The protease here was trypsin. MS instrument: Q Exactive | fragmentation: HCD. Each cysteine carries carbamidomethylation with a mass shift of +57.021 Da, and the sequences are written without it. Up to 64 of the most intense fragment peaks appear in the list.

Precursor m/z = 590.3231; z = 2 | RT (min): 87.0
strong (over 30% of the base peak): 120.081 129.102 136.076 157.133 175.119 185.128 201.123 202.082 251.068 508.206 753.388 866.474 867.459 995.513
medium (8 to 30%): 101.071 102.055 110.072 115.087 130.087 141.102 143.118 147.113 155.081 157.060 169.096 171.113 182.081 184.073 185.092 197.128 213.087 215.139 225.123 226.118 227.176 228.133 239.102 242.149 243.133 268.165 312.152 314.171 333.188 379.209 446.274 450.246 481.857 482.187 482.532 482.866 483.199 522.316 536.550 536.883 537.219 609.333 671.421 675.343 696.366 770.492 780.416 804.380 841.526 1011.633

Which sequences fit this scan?
AIELGSYLASR (almost certain)

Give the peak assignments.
{"157.133": "a2", "753.388": "y7", "185.128": "b2", "866.474": "y8", "136.076": "Y immonium", "175.119": "y1", "995.513": "y9", "314.171": "b3", "102.055": "E immonium", "696.366": "y6", "446.274": "y4", "333.188": "y3", "609.333": "y5"}

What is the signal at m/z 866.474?
That's y8 at m/z 866.474, in other words the last 8 residues (LGSYLASR), charge 1+.

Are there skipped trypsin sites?
No site was missed.

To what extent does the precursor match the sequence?
Error +1.8 ppm vs. calculated m/z 590.3220.